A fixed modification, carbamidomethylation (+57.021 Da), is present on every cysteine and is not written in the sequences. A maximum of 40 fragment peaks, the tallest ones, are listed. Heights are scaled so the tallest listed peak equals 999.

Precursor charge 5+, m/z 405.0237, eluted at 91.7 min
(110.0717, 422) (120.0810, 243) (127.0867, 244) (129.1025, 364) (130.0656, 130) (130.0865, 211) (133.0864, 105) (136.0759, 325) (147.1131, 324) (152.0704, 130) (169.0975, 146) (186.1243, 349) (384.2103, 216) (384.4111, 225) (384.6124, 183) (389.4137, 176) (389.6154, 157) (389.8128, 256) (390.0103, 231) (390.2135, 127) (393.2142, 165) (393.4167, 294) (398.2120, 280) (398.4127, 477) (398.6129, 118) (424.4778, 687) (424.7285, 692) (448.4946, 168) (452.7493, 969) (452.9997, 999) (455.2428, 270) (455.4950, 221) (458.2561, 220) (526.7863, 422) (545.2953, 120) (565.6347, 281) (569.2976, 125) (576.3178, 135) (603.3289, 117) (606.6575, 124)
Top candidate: NVLSRHYVHLERSPWK
How sure: 90%
Chemical formula: C92H141N29O23
Error: +3.3 ppm
Matched intensity: 28%
Bond coverage: 6 of 15
Source protein: Glycogen debranching enzyme (AGL, P35573)
Species: Homo sapiens
Neutral mass: 2020.082 Da
Fragment annotation:
  110.0717 imm(H)
  526.7863 y8 2+
  129.1025 y1-H2O
  186.1243 a2
  136.0759 imm(Y)
  147.1131 y1
  565.6347 y13 3+
  458.2561 y7 2+
  130.0865 y1-NH3
  576.3178 y9 2+
  603.3289 y14 3+

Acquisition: This sample is of Homo sapiens origin. The sample: method: Q Exactive, LC-MS/MS. Protease for the digest: trypsin. The experiment used HCD for fragmentation.